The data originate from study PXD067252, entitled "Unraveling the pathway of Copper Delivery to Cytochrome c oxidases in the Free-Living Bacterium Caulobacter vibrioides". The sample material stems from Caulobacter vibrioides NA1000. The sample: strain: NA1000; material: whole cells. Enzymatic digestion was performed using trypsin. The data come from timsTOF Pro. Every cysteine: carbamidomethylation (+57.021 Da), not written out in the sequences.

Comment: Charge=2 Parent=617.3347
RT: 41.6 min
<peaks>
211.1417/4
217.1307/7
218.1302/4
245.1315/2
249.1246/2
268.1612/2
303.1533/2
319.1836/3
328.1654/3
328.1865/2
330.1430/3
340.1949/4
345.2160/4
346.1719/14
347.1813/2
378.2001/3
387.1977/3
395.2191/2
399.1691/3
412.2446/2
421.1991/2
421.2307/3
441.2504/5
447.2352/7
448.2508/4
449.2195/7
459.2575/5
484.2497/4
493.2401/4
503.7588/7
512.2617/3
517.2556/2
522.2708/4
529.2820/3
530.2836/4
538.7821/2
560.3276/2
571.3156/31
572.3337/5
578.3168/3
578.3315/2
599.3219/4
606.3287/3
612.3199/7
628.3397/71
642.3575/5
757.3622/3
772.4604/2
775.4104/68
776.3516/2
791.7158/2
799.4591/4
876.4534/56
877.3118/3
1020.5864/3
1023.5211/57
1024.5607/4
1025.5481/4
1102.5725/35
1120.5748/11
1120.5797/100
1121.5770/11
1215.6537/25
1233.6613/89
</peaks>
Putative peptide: LPFTFGPEGLR
Probability: 99%
Elemental formula: C59H88N14O15; Monoisotopic mass: 1232.6554 Da; Precursor error: -0.4 ppm; Backbone bonds with an ion: 6 of 10; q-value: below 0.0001; Protein match: DctA-YdbH superfamily protein (CCNA_03665, A0A0H3CCS4); Protein positions: 916-926; Protein's organism: Caulobacter vibrioides; Observed mass: 1232.655 Da; Order taken from the database: P7-R11
Matched peaks:
<peaks>
211.1417/4 (b2+)
217.1307/7 (unassigned)
218.1302/4 (unassigned)
245.1315/2 (unassigned)
249.1246/2 (FT internal)
268.1612/2 (unassigned)
303.1533/2 (unassigned)
319.1836/3 (unassigned)
328.1654/3 (PFT-H2O internal)
328.1865/2 (unassigned)
330.1430/3 (unassigned)
340.1949/4 (unassigned)
345.2160/4 (unassigned)
346.1719/14 (PFT internal)
347.1813/2 (unassigned)
378.2001/3 (unassigned)
387.1977/3 (unassigned)
395.2191/2 (unassigned)
399.1691/3 (unassigned)
412.2446/2 (unassigned)
421.1991/2 (unassigned)
421.2307/3 (unassigned)
441.2504/5 (b4-H2O+)
447.2352/7 (unassigned)
448.2508/4 (unassigned)
449.2195/7 (unassigned)
459.2575/5 (b4+)
484.2497/4 (unassigned)
493.2401/4 (PFTF internal)
503.7588/7 (y9-NH3++)
512.2617/3 (y9++)
517.2556/2 (unassigned)
522.2708/4 (unassigned)
529.2820/3 (unassigned)
530.2836/4 (unassigned)
538.7821/2 (unassigned)
560.3276/2 (unassigned)
571.3156/31 (y5+)
572.3337/5 (unassigned)
578.3168/3 (unassigned)
578.3315/2 (a5+)
599.3219/4 (unassigned)
606.3287/3 (b5+)
612.3199/7 (unassigned)
628.3397/71 (y6+)
642.3575/5 (unassigned)
757.3622/3 (unassigned)
772.4604/2 (unassigned)
775.4104/68 (y7+)
776.3516/2 (unassigned)
791.7158/2 (unassigned)
799.4591/4 (unassigned)
876.4534/56 (y8+)
877.3118/3 (unassigned)
1020.5864/3 (unassigned)
1023.5211/57 (y9+)
1024.5607/4 (unassigned)
1025.5481/4 (unassigned)
1102.5725/35 (y10-H2O+)
1120.5748/11 (unassigned)
1120.5797/100 (y10+)
1121.5770/11 (y10+ isotope)
1215.6537/25 (unassigned)
1233.6613/89 (precursor+)
</peaks>